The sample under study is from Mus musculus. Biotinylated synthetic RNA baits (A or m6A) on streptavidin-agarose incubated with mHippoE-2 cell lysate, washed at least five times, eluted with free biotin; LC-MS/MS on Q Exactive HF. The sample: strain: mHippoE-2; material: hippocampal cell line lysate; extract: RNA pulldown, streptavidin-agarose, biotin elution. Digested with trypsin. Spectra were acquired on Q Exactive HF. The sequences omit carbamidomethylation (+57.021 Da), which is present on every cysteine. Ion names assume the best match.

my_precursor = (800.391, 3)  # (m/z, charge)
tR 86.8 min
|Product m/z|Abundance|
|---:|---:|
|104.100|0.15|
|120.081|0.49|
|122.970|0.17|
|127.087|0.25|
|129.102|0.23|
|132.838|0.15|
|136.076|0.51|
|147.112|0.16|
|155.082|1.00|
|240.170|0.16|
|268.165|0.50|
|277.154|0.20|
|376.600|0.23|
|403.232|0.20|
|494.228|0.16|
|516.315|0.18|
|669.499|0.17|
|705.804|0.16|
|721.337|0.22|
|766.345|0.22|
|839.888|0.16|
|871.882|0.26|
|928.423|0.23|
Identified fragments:
* 155.082 = b2
* 136.076 = imm. Y
* 268.165 = b3
* 120.081 = imm. F
* 871.882 = y16²⁺
* 127.087 = a2
* 129.102 = y1-H2O
* 928.423 = y17²⁺
* 277.154 = int. LY
* 839.888 = y16-CH4SO²⁺
* 240.170 = a3
* 494.228 = y4
* 147.112 = y1
Peptide: GPLYLLFSVNGSGHFCGVAEM[Oxidation]K [very likely]
Elemental formula: C108H163N27O31S2; Theoretical neutral mass: 2398.1450 Da; Explained intensity: 70%; Organism: Mus musculus; Neutral mass: 2398.151 Da; Residues whose order the peaks leave open: G1-P2, Y4-L5, F7-V18, A19-M21